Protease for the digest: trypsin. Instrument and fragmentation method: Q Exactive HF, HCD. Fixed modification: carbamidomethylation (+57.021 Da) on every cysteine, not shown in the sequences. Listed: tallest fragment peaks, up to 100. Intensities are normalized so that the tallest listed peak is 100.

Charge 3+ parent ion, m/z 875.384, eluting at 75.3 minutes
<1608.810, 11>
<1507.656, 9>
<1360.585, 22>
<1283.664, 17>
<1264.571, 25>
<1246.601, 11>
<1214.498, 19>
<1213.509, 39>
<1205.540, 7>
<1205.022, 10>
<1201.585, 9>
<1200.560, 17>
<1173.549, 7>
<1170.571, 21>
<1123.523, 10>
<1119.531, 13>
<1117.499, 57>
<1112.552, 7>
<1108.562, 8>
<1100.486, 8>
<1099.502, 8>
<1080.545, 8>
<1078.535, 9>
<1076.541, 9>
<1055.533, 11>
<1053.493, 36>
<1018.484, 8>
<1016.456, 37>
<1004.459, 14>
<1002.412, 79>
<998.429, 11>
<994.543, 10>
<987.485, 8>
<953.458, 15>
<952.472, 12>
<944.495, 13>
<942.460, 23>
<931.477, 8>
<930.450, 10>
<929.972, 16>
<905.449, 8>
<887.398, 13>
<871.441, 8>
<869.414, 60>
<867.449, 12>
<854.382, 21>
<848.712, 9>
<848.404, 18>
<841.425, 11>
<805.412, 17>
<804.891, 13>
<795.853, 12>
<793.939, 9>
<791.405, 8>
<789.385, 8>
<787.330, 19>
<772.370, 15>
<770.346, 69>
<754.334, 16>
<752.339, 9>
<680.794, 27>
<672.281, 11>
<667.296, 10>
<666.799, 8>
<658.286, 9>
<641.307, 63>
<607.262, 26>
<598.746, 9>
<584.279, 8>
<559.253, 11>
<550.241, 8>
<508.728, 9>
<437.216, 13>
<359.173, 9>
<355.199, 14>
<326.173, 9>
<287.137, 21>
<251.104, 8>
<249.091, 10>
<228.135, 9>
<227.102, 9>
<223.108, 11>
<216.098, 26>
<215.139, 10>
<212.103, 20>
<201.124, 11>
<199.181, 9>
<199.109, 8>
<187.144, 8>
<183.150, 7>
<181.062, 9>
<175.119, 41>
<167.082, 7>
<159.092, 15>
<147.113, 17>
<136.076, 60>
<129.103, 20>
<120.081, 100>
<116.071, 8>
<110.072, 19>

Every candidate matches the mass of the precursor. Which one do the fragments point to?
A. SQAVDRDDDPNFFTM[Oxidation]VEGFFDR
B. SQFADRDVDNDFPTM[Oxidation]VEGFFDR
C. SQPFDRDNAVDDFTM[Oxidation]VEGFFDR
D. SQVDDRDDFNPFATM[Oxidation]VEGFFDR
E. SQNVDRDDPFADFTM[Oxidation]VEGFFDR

It is A, SQAVDRDDDPNFFTM[Oxidation]VEGFFDR. The b and y ion matches total 24 for A, 15 for B, 17 for C, 14 for D and 17 for E.

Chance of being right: 99%
Peak assignments:
120.081	immonium F
175.119	y1
212.103	internal-PN
216.098	b2
249.091	internal-TM[Oxidation]
287.137	b3
359.173	internal-PNF
437.216	y3
508.728	y8 2+
550.241	b10 2+
559.253	y9 2+
584.279	y4
598.746	b11-NH3 2+
607.262	b11 2+
641.307	y5
672.281	b12-NH3 2+
680.794	b12 2+
752.339	y6-H2O
754.334	b13 2+
770.346	y6
772.370	b7
795.853	b14-H2O 2+
869.414	y7
887.398	b8
998.429	y8-H2O
1002.412	b9
1016.456	y8
1099.502	y9-H2O
1100.486	y9-NH3
1117.499	y9
1205.022	y20 2+
1213.509	b11
1264.571	y10
1360.585	b12
1507.656	b13